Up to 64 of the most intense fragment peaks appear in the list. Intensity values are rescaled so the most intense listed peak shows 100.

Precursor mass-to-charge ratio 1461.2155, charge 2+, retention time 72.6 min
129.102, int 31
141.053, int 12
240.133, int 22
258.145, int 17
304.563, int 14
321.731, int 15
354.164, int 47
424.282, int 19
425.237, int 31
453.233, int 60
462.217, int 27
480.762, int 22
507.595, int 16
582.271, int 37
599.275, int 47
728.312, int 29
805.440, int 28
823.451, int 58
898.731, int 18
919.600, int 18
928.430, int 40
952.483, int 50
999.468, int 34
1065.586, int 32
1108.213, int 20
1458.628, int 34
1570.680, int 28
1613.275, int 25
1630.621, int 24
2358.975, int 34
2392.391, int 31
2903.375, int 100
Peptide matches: {"[-17.0265]-QLEVEKLELQSALEEAEASLEHEEGK": "good, 90%"}
Chemical formula: C125H201N31O49
Theoretical neutral mass: 2920.4189 Da
Precursor mass error: -0.9 ppm
Backbone bonds with an ion: 11 of 25
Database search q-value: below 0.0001
Measured neutral mass: 2920.416 Da
Fragment assignments: 453.233 is b4; 823.451 is b7; 952.483 is b8; 599.275 is y5; 354.164 is b3; 928.430 is y8; 582.271 is b5; 999.468 is y9; 1065.586 is b9; 425.237 is a4; 129.102 is y1-H2O; 728.312 is y6; 805.440 is b7-H2O; 462.217 is y4; 240.133 is internal EK-H2O; 258.145 is internal EK

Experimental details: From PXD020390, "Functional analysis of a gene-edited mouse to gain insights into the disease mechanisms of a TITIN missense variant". The sample comes from Mus musculus. Recorded for this sample: material: heart. Protease used: trypsin. What were the spectra measured on? Q Exactive.